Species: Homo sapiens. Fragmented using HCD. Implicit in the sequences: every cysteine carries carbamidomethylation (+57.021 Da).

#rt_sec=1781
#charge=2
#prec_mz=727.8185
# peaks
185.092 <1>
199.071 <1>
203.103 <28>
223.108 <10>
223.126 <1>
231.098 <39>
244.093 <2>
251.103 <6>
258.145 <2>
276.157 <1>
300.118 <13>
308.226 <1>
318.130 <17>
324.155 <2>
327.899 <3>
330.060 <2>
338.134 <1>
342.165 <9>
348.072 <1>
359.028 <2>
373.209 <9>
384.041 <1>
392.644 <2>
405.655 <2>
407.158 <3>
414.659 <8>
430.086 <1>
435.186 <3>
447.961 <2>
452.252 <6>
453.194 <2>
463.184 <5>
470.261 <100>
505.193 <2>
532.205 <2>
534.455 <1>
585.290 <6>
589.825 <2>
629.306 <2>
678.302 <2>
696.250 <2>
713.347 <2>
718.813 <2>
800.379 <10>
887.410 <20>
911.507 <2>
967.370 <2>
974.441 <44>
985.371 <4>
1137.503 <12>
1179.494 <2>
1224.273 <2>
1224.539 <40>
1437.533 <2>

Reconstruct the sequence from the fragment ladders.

The precursor's neutral mass is 1453.622 Da, given m/z 727.8185 and charge 2+.

The y ladder begins at 19.018 (water plus a proton) and is read from the C-terminus:
y2 276.157: +257.139 = possibly E + K, or R + T (order not shown)
y3 373.209: +97.052 = P
y4 470.261: +97.052 = P
y5 585.290: +115.029 = D
y6 713.347: +128.057 = Q
y7 800.379: +87.032 = S
y8 887.410: +87.031 = S
y9 974.441: +87.031 = S
y10 1137.503: +163.062 = Y
y11 1224.539: +87.036 = S
The gap from the last y ion to the whole peptide (MH+) is 230.09, which corresponds to possibly E + T, or M + V (order not shown)

Here is the b series, read from the N-terminus and starting from a proton (1.007):
b2 231.098: +230.091 = possibly E + T, or M + V (order not shown)
b3 318.130: +87.032 = S
b? 985.371: +667.241 = a stretch that the mass alone does not identify

Combined: (230.091 Da)SYSSSQDPP(257.139 Da). These steps give only the mass of each gap.

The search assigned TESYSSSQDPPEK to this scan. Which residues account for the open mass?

Gap 230.091 -> TE (230.090)
Gap 257.139 -> EK (257.138)
Its calculated mass is 1453.621 Da, and the precursor gives 1453.622.

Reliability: very strong
Fragment assignments:
276.157 → y2+
373.209 → y3+
470.261 → y4+
585.290 → y5+
713.347 → y6+
800.379 → y7+
887.410 → y8+
974.441 → y9+
1137.503 → y10+
1224.539 → y11+
231.098 → b2+
318.130 → b3+
985.371 → b9+
258.145 → y2-H2O+
452.252 → y4-H2O+
300.118 → b3-H2O+
463.184 → b4-H2O+
967.370 → b9-H2O+
203.103 → a2+
718.813 → p-H2O++
223.108 → internal-SY-CO
244.093 → internal-QD
251.103 → internal-SY
324.155 → internal-PPE
338.134 → internal-SYS